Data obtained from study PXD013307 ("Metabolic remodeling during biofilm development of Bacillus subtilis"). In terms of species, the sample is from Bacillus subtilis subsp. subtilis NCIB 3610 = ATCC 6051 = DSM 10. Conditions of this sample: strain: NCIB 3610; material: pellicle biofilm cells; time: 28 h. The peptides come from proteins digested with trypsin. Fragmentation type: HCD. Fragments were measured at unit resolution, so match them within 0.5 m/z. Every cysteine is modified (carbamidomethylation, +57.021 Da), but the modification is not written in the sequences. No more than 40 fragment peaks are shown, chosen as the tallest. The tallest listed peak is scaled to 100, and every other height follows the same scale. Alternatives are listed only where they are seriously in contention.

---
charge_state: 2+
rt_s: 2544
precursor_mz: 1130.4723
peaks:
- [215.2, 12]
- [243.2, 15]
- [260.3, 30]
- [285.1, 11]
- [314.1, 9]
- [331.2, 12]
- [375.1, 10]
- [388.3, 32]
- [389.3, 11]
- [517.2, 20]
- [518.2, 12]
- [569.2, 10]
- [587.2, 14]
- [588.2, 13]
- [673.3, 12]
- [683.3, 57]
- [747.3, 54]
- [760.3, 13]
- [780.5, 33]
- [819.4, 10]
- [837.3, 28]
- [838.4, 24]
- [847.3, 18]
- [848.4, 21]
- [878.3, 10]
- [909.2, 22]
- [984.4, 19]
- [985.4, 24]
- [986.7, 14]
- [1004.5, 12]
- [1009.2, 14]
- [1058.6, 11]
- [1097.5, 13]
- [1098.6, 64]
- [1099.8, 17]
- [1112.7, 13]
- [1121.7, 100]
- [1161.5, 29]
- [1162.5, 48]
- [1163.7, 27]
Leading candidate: KMDENMEFLEMDPEM[+15.9949]AQR [60%]
Ions assigned: 1121.7 (precursor-H2O++), 747.3 (y6), 260.3 (b2), 243.2 (b2-NH3), 285.1 (y2-H2O), 375.1 (b3), 878.3 (b7)